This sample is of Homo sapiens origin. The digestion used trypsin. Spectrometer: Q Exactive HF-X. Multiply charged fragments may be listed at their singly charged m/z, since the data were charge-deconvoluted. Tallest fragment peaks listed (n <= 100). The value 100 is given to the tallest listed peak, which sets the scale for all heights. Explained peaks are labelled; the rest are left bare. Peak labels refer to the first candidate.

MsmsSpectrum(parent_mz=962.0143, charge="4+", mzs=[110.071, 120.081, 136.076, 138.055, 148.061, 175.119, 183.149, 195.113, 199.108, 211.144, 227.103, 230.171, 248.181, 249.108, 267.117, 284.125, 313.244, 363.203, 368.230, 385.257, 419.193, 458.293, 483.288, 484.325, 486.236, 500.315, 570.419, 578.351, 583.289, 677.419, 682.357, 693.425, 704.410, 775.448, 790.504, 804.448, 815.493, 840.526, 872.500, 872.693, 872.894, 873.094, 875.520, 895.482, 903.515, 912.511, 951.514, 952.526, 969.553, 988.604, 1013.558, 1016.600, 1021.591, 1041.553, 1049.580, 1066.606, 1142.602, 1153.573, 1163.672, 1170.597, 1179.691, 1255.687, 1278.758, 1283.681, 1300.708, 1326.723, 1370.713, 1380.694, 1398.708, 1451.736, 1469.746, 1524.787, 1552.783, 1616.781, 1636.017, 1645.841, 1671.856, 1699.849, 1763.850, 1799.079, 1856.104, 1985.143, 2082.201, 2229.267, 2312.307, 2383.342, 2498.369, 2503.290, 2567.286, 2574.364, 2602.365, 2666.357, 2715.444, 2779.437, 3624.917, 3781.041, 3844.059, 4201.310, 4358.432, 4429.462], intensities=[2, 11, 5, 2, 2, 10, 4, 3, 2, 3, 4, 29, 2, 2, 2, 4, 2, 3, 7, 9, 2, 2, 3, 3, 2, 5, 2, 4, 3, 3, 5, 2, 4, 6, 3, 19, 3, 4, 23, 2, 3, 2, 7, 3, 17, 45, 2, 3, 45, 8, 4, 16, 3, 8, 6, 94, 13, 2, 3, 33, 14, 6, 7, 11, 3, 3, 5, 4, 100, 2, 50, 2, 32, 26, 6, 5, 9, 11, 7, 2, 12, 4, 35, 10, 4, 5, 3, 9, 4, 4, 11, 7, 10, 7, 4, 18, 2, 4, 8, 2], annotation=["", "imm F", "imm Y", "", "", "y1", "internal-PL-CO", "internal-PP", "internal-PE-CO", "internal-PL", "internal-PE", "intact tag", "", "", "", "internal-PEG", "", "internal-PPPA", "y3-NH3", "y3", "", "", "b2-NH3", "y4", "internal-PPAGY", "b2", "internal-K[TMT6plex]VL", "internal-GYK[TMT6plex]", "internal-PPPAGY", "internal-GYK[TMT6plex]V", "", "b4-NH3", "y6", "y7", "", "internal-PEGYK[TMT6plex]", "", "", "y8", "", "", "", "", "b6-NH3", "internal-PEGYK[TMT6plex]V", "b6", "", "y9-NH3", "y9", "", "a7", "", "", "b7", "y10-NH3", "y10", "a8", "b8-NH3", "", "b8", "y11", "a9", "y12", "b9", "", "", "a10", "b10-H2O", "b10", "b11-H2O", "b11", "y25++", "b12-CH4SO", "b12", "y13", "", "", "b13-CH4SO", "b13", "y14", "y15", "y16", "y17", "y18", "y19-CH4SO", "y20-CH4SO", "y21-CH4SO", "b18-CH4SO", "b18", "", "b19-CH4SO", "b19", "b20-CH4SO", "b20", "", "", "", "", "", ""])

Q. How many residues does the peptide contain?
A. Residue count: 30.

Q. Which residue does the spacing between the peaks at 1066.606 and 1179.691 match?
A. Delta = 113.085; match: leucine or isoleucine (L/I) (residue mass 113.084).

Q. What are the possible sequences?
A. [TMT6plex]-NRPLSDEELDAM[Oxidation]FPEGYK[TMT6plex]VLPPPAGYVPIR
Confidence: 99%